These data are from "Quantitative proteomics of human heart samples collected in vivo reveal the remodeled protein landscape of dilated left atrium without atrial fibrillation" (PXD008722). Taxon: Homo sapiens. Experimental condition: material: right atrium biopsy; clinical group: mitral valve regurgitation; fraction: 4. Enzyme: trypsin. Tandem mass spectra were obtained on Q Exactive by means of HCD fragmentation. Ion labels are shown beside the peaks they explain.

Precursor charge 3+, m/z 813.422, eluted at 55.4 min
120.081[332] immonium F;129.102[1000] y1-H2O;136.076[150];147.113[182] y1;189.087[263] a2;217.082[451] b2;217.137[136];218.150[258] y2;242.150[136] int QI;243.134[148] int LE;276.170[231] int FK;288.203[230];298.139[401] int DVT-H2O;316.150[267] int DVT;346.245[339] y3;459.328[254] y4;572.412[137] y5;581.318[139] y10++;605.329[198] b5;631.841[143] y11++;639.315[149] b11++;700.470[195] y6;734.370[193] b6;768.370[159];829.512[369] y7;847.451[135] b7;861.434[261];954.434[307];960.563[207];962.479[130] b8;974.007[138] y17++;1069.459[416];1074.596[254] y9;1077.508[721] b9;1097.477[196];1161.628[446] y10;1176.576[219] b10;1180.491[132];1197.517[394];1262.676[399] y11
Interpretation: SEFKLELDDVTSNMEQIIKAK
Confidence in the match: high, 99%
Molecular formula: C106H176N26O37S | Calculated mass: 2437.2410 Da | Intensity explained: 76% | Cleavages seen: 17 of 20 | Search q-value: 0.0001 | Order not shown by the fragments: S1-E2, F3-K4, N13-M14